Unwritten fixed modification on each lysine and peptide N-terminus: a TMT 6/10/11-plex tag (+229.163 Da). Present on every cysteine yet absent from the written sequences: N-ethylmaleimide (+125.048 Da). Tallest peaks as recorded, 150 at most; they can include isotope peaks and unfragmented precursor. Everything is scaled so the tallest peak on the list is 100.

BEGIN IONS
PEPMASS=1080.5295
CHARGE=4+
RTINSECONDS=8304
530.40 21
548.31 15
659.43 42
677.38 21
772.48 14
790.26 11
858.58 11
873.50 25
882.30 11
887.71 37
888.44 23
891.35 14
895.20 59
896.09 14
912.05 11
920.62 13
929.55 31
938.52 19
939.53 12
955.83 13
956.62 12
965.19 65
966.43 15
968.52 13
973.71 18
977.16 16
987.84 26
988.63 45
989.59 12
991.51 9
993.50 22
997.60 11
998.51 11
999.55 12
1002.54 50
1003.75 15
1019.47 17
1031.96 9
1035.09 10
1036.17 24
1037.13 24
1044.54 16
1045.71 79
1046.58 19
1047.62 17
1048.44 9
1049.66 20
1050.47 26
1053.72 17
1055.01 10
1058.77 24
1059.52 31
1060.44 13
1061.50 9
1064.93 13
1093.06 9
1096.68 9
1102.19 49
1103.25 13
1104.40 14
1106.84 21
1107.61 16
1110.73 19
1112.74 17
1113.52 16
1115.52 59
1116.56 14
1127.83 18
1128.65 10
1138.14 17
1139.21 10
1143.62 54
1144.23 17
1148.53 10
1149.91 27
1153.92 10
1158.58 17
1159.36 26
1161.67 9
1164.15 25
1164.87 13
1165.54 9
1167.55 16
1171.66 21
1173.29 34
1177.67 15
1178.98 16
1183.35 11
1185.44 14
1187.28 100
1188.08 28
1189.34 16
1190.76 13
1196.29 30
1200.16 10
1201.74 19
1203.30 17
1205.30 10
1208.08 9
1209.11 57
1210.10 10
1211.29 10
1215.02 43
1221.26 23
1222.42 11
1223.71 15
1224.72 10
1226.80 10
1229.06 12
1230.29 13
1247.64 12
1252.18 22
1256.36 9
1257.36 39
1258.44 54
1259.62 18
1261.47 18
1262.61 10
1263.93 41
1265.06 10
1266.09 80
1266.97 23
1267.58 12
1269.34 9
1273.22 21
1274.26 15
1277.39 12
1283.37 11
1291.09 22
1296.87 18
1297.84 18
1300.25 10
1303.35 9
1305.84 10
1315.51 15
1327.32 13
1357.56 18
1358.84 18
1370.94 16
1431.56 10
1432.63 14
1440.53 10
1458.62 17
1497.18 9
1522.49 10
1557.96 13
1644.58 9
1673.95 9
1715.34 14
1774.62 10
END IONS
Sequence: unknown
Neutral mass: 4318.089 Da

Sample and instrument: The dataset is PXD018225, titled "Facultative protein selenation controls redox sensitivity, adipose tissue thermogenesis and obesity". organism=Mus musculus. Tissue homogenized with TCEP and iodoacetamide or NEM alkylation, LysC/trypsin digestion, C18 SPE; nanoLC C18 180 min gradient, data-dependent MS/MS on Orbitrap (Fusion/Velos), some experiments with TMT SPS-MS3 quantitation. Proteins were cut into peptides with trypsin. Instrument: LTQ Orbitrap Velos (fragmentation by CID). MS2 resolution: low (0.5 m/z tolerance).